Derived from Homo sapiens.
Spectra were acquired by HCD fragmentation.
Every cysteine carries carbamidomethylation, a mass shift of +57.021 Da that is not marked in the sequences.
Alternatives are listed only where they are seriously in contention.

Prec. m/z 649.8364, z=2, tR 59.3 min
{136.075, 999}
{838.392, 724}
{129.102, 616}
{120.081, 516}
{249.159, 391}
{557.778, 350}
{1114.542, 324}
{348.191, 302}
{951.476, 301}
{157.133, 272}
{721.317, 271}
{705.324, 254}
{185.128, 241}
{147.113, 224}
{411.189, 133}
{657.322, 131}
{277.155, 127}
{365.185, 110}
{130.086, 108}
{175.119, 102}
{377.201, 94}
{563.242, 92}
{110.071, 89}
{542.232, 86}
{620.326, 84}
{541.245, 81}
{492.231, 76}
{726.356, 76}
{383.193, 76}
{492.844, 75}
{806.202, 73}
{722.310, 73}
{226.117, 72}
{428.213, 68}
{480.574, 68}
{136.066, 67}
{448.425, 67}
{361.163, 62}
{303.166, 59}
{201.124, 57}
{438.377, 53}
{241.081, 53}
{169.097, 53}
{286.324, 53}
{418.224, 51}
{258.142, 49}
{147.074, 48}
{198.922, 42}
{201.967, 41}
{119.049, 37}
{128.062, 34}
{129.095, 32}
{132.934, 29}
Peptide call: ALYLSMKDTEK (99%)
Precursor error: -0.4 ppm; Matched intensity: 64%; Bonds covered: 7 of 10; Protein's organism: Homo sapiens; Neutral mass: 1297.658 Da
Marked peaks: 129.10: y1-H2O, 130.09: y1-NH3, 136.08: imm(Y), 147.11: y1, 157.13: a2, 185.13: b2, 201.12: internal LS, 249.16: internal LY-CO, 258.14: y2-H2O, 277.16: internal LY, 348.19: b3, 377.20: y3, 411.19: y7-NH3²⁺, 492.23: y4, 557.78: y9²⁺, 620.33: y5, 838.39: y7, 951.48: y8, 1114.54: y9